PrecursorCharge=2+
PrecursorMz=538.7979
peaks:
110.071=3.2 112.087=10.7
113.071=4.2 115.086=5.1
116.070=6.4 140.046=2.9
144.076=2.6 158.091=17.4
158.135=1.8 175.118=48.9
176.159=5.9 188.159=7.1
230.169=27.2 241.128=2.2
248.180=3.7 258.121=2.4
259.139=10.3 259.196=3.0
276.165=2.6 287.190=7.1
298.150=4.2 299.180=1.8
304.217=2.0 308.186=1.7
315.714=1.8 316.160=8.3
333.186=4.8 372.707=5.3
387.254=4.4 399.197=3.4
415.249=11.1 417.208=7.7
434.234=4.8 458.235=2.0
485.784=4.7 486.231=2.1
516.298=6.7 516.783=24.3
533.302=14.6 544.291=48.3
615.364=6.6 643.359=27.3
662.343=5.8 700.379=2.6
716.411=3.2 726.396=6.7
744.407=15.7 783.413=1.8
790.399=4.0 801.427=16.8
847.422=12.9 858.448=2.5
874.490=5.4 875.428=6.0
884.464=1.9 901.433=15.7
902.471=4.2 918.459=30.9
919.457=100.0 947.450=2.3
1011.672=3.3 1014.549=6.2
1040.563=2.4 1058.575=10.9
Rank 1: (+229.16)-GQEVTGTR [confident, 99%]
PTMs: a TMT 6/10/11-plex tag on the N-terminus; Elemental formula: C41[13C]4H78N13[15N]O16; Calculated mass: 1075.5825 Da; Precursor mass error: -1.1 ppm; Share of listed intensity explained: 52%; Backbone bonds with an ion: 7 of 7; Source protein: Thyroglobulin type-1 domain-containing protein (NEMVEDRAFT_v1g113598, A7SCV6); Residues: 106-113; Taxon: Nematostella vectensis; Observed mass: 1075.581 Da; Termini: one end was not made by the enzyme; Residues whose order the peaks leave open: none
Fragment ions:
- 112.087: R-NH3 immonium
- 158.091: y1-NH3
- 175.118: y1
- 230.169: cleaved tag
- 259.139: y2-NH3
- 259.196: a1
- 276.165: y2
- 287.190: b1
- 316.160: y3-NH3
- 333.186: y3
- 387.254: a2
- 415.249: b2
- 417.208: y4-NH3
- 434.234: y4
- 516.298: a3
- 533.302: y5
- 544.291: b3
- 615.364: a4
- 643.359: b4
- 662.343: y6
- 716.411: a5
- 726.396: b5-H2O
- 744.407: b5
- 783.413: b6-H2O
- 790.399: y7
- 801.427: b6
- 884.464: b7-H2O
- 902.471: b7

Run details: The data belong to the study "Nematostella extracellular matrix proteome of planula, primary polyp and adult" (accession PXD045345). Organism of origin: Nematostella vectensis. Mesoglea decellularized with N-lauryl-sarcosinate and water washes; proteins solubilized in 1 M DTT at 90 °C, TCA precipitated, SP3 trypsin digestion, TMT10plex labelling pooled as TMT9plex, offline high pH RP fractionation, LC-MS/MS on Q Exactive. Sample conditions: material: decellularized mesoglea (extracellular matrix). Proteins were subjected to digestion with trypsin. These spectra were measured on Q Exactive.